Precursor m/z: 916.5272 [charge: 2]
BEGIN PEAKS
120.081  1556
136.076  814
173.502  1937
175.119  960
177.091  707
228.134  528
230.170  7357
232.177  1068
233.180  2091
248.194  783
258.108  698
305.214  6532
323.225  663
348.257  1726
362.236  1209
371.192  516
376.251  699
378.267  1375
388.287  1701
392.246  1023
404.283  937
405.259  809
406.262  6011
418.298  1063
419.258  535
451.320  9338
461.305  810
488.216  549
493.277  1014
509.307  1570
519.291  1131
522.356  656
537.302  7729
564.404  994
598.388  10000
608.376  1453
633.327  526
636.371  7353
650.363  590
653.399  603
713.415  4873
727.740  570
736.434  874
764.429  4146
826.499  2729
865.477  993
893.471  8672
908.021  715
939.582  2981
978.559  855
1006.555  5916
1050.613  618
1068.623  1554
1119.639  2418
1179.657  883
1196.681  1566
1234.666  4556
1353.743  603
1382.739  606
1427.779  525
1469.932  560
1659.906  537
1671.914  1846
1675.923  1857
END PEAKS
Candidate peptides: {"(+304.21)-TMVQELLDFK(+304.21)": 0.99}
Modified residues: a TMTpro tag on the N-terminus and a TMTpro tag on K10 | Formula: C71[13C]14H140N14[15N]4O23S | Theoretical neutral mass: 1831.0411 Da | Error: -0.7 ppm | Matched intensity: 72% | Bond coverage: 9 of 9 | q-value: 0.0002 | Organism: Rattus norvegicus | Residues whose order the peaks leave open: none
Labelled peaks: {"120.081": "imm(F)", "228.134": "internal-VQ", "258.108": "internal-QE", "305.214": "whole tag", "371.192": "internal-QEL", "378.267": "a1+", "406.262": "b1+", "451.320": "y1+", "488.216": "internal-MVQE", "509.307": "a2+", "519.291": "b2-H2O+", "537.302": "b2+", "598.388": "y2+", "608.376": "a3+", "636.371": "b3+", "713.415": "y3+", "736.434": "a4+", "764.429": "b4+", "826.499": "y4+", "865.477": "a5+", "893.471": "b5+", "908.021": "prec-NH3++", "939.582": "y5+", "978.559": "a6+", "1006.555": "b6+", "1050.613": "y6-H2O+", "1068.623": "y6+", "1119.639": "b7+", "1179.657": "y7-NH3+", "1196.681": "y7+", "1234.666": "b8+"}

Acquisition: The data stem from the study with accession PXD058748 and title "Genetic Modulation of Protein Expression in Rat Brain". The sample was taken from Rattus norvegicus. Experimental condition: material: whole brain. The protein sample was treated with trypsin for digestion. The mass spectrometer used was Orbitrap Fusion, with HCD as the fragmentation method.